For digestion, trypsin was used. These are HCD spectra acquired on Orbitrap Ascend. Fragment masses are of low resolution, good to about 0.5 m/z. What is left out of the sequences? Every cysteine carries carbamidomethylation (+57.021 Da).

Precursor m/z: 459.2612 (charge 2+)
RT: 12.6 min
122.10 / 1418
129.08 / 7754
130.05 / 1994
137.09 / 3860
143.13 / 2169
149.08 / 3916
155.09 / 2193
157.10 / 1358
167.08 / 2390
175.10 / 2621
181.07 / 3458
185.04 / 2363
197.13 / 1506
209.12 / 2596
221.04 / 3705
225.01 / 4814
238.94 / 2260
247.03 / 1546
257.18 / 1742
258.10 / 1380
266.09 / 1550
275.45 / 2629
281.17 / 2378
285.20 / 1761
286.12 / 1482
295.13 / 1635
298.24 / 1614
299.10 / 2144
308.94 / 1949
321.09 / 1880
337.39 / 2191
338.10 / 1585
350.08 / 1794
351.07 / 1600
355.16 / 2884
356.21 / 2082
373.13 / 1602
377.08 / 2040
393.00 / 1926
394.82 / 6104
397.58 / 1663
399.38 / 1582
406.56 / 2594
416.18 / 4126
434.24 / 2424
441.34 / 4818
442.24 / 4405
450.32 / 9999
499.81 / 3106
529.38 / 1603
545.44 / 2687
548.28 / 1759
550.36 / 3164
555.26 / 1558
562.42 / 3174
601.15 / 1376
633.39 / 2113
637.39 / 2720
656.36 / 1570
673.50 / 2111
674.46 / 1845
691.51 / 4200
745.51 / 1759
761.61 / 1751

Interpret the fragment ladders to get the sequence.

The precursor, m/z 459.2612 with charge state 2+, has neutral mass 916.508 Da.

Beginning at water plus a proton (19.018), read the y ions from the C-terminus:
y ion 155.09: +136.07 = a stretch that the mass alone does not identify
y ion 321.09: +166.00 = a stretch that the mass alone does not identify
y ion 434.24: +113.15 = L/I
y ion 562.42: +128.18 = K/Q
y ion 691.51: +129.09 = E
Subtracting the last y ion from MH+: 226.01 = possibly E + P, or L/I + L/I

Result: <226.01>E(K/Q)L<166.00><136.07>, incomplete where a mass is shown. L = Leu or Ile.

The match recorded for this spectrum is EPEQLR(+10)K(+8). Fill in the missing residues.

Gap 226.01 -> EP (226.095)
Gap 166.00 -> R(+10) (166.109)
Gap 136.07 -> K(+8) (136.109)
The whole peptide comes to 916.510 Da, against 916.508 measured.

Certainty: near certain
Ions assigned: 450.32 precursor-H2O++; 394.82 y6++; 691.51 y5; 137.09 y1-H2O; 562.42 y4; 209.12 b2-H2O; 434.24 y3; 155.09 y1; 321.09 y2; 745.51 b6-H2O; 338.10 b3-H2O